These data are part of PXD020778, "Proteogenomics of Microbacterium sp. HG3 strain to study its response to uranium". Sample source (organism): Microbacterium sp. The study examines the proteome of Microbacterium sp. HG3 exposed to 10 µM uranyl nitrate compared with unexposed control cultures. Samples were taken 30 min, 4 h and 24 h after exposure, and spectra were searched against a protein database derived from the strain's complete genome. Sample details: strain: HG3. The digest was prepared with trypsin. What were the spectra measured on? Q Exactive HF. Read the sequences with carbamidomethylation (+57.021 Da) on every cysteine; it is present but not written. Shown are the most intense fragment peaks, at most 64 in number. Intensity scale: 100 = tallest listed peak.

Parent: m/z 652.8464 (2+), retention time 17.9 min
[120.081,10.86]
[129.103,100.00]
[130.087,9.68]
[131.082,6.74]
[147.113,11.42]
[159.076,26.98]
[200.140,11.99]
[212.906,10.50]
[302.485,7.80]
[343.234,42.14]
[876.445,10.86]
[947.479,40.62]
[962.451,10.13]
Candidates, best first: {"SAAKAEEAGFPVK": "90%"}
Precursor mass error: +0.8 ppm | Share of listed intensity explained: 94% | Bond coverage: 5 of 12 | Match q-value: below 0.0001 | Protein: Ketol-acid reductoisomerase (ilvC, A0ACD4B1R5) | Position in protein: 54-66 | Precursor neutral mass: 1303.678 Da
Annotated peaks:
m/z 129.103: y1-H2O
m/z 343.234: y3
m/z 947.479: y9
m/z 159.076: b2
m/z 200.140: internal AK
m/z 147.113: y1
m/z 120.081: F immonium
m/z 876.445: y8
m/z 962.451: b10
m/z 130.087: y1-NH3
m/z 131.082: a2